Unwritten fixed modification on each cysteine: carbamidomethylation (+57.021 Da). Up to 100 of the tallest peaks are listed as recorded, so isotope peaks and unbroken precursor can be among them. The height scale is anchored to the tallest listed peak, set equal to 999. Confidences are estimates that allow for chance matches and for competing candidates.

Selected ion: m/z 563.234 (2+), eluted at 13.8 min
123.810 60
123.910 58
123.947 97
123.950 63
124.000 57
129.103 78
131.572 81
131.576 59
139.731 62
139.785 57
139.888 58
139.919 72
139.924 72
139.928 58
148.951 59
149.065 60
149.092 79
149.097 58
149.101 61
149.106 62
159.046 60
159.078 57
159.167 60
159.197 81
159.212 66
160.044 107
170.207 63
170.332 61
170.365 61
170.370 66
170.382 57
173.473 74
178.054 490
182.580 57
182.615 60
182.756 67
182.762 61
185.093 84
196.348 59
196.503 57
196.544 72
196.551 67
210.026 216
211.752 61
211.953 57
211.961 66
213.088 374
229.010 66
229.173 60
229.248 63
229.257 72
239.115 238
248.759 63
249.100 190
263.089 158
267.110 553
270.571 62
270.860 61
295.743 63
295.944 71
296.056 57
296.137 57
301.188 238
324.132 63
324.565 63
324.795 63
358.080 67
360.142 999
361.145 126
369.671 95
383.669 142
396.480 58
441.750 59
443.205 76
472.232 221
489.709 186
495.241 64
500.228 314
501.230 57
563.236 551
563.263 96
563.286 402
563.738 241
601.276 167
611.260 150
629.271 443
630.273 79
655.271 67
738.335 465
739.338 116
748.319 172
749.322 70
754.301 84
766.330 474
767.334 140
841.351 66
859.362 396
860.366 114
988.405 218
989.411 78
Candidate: HEGFTGHPDE, 99%
PTMs: none | Calculated mass: 1124.4523 Da | Share of listed intensity explained: 51% | Cleavages seen: 8 of 9 | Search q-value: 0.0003 | Neutral mass: 1124.453 Da
Interpreted peaks:
ion	m/z
y2	263.089
y3	360.142
y6	655.271
y8	859.362
y9	988.405
b2	267.110
b3	324.132
b6	629.271
b7	766.330
b7(2+)	383.669
b9(2+)	489.709
y8-18	841.351
b2-18	249.100
b6-18	611.260
b7-18	748.319
a2	239.115
a3	296.137
a6	601.276
a7	738.335
precursor(2+)	563.236
internal FTGH	443.205
y3 iso1	361.145
precursor(2+) iso1	563.738
b6 iso1	630.273
a7 iso1	739.338
b7-18 iso1	749.322
b7 iso1	767.334
y8 iso1	860.366
y9 iso1	989.411

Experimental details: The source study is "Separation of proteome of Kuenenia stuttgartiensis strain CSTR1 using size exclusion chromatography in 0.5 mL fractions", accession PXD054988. This one is from Candidatus Kuenenia stuttgartensis. The sample: run type: fraction series; strain: CSTR1; material: cell extract; extract: size exclusion fraction F17 (0.5 mL); fraction: F17. The digesting enzyme was trypsin. Data were collected with HCD fragmentation on Orbitrap Fusion.